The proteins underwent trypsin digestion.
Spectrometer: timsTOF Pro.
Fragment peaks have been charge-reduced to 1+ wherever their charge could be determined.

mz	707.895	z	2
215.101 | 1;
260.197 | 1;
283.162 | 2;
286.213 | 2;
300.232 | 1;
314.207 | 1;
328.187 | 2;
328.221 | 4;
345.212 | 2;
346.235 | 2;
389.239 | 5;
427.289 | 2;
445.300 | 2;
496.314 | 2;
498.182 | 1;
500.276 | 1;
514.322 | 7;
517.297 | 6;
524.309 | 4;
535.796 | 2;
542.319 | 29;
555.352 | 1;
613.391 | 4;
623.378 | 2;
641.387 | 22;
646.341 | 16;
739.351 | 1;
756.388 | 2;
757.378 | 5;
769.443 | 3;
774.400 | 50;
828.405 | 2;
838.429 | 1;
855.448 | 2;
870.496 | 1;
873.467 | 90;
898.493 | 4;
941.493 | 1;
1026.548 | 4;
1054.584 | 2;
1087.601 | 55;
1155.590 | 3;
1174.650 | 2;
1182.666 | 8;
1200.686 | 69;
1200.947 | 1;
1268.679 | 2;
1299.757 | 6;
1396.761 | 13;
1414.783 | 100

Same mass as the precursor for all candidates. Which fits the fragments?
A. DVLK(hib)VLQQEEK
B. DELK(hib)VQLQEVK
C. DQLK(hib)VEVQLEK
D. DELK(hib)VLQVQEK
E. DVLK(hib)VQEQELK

Final answer: E, DVLK(hib)VQEQELK. Tally of matched b and y ions: 10 for A, 2 for B, 6 for C, 2 for D and 18 for E.

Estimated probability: 0.90
Matched peaks: y2 = 260.20, y3 = 389.24, y4 = 517.30, y5 = 646.34, y6 = 774.40, y7 = 873.47, y8 = 1087.60, y9 = 1200.69, y10 = 1299.76, b2 = 215.10, b3 = 328.19, b4 = 542.32, b5 = 641.39, b6 = 769.44, b7 = 898.49, b8 = 1026.55, b9 = 1155.59, b10 = 1268.68, y4-17 = 500.28, y6-18 = 756.39, y6-17 = 757.38, y8-17^2 = 535.80, y9-18 = 1182.67, b4-18 = 524.31, b5-18 = 623.38, a4 = 514.32, a5 = 613.39, a7 = 870.50, p = 1414.78, int(K(hib)V-28) = 286.21, int(K(hib)V) = 314.21, int(LK(hib)) = 328.22, int(VLK(hib)) = 427.29, int(LK(hib)VQ) = 555.35